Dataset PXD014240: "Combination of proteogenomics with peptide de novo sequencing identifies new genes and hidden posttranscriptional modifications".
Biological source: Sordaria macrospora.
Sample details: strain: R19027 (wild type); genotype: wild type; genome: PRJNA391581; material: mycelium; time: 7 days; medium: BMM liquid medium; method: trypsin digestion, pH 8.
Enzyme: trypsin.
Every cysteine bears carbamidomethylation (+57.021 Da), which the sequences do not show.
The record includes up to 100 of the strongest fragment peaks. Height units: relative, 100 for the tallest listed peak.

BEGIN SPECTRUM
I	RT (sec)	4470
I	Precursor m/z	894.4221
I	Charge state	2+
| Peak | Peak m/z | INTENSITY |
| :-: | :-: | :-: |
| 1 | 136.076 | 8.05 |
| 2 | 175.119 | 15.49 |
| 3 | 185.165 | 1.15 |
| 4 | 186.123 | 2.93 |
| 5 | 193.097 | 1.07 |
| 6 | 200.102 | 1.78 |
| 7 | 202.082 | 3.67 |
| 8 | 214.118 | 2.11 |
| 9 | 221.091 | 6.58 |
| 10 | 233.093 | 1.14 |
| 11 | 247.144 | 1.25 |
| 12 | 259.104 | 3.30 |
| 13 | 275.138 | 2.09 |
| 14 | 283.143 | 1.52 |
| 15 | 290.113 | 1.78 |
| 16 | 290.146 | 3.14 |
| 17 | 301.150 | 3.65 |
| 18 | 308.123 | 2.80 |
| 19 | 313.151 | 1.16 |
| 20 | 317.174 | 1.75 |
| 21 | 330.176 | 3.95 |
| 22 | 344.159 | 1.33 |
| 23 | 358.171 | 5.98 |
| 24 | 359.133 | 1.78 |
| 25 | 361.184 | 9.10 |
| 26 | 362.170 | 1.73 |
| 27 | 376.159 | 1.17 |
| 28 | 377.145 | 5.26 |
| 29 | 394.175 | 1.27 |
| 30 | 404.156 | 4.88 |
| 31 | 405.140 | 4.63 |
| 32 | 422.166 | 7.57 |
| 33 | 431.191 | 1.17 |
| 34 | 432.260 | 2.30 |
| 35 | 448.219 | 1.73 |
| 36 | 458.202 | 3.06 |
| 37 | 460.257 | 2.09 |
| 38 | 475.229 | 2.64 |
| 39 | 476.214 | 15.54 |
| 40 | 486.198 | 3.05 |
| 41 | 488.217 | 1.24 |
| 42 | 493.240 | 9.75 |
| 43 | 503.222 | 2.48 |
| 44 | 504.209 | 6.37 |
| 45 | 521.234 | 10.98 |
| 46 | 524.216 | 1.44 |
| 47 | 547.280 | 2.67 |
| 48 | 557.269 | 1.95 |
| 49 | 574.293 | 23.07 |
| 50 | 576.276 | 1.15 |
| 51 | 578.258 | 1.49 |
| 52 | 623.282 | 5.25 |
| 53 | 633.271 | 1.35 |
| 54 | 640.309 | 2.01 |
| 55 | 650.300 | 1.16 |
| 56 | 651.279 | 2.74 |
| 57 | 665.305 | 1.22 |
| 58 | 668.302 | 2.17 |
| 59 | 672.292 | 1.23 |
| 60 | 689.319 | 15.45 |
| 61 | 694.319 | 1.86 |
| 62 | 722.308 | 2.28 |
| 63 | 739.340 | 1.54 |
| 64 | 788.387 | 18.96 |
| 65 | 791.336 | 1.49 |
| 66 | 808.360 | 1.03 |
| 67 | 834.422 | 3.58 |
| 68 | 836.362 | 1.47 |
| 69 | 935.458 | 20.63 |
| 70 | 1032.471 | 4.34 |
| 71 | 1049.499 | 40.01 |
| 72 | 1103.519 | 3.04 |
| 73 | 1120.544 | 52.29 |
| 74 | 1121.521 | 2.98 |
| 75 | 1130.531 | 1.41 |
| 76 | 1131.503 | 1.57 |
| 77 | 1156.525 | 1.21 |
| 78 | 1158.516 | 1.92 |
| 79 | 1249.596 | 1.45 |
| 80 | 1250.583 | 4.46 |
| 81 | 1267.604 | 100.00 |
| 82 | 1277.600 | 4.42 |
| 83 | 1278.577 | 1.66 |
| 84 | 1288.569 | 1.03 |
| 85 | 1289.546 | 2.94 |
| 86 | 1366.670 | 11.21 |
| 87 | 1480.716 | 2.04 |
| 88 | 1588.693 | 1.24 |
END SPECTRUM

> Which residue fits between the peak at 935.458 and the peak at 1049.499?
gap=114.041; residue=asparagine (N); residue mass=114.043

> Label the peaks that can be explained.
175.119 → y1
290.146 → y2
361.184 → y3
574.293 → y5
689.319 → y6
788.387 → y7
935.458 → y8
1049.499 → y9
1120.544 → y10
1267.604 → y11
1366.670 → y12
1480.716 → y13
221.091 → b2
308.123 → b3
422.166 → b4
521.234 → b5
668.302 → b6
739.340 → b7
344.159 → y3-NH3
557.269 → y5-NH3
672.292 → y6-NH3
1032.471 → y9-NH3
1103.519 → y10-NH3
1249.596 → y11-H2O
1250.583 → y11-NH3
290.113 → b3-H2O
404.156 → b4-H2O
405.140 → b4-NH3
503.222 → b5-H2O
504.209 → b5-NH3
651.279 → b6-NH3
722.308 → b7-NH3
836.362 → b8-NH3
193.097 → a2
394.175 → a4
493.240 → a5
640.309 → a6
186.123 → int. NV-CO
202.082 → int. SN
214.118 → int. NV
247.144 → int. VF
259.104 → int. GSN
301.150 → int. SNV
358.171 → int. GSNV
362.170 → int. FVD
448.219 → int. SNVF
476.214 → int. NFVD
136.076 → Y immonium

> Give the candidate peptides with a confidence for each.
1. YGSNVFANFVDNVADR - 99%

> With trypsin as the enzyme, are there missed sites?
None present.

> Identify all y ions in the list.
y1, y2, y3, y5, y6, y7, y8, y9, y10, y11, y12 and y13.

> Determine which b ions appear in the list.
b2, b3, b4, b5, b6 and b7.